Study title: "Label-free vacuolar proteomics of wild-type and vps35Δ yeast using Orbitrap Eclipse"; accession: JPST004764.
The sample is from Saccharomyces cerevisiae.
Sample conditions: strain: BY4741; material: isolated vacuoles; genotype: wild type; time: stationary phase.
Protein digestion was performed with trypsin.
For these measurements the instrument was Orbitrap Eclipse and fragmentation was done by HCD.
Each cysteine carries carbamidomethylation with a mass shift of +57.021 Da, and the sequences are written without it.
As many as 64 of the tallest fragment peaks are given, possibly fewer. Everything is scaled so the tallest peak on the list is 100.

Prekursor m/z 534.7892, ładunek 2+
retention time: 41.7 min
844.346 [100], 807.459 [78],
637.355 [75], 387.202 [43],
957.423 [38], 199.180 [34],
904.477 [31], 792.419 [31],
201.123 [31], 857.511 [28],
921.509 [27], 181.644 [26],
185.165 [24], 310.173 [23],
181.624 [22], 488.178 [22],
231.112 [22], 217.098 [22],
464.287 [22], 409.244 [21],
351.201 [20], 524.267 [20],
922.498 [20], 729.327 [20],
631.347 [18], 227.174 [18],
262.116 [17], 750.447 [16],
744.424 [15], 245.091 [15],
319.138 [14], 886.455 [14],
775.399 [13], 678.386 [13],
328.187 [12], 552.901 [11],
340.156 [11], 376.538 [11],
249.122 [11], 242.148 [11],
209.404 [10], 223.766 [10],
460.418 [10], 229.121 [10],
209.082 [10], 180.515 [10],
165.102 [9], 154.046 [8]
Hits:
  FNGLIDVYK | 0.65
  FNGLLDVYK | 0.30
Observed mass: 1067.564 Da
Ions assigned, taking the likeliest candidate: y2 at 310.173; y3 at 409.244; y4 at 524.267; y5 at 637.355; y6 at 750.447; y7 at 807.459; y8 at 921.509; b2 at 262.116; b3 at 319.138; y8-17 at 904.477; b2-17 at 245.091; internal IDV at 328.187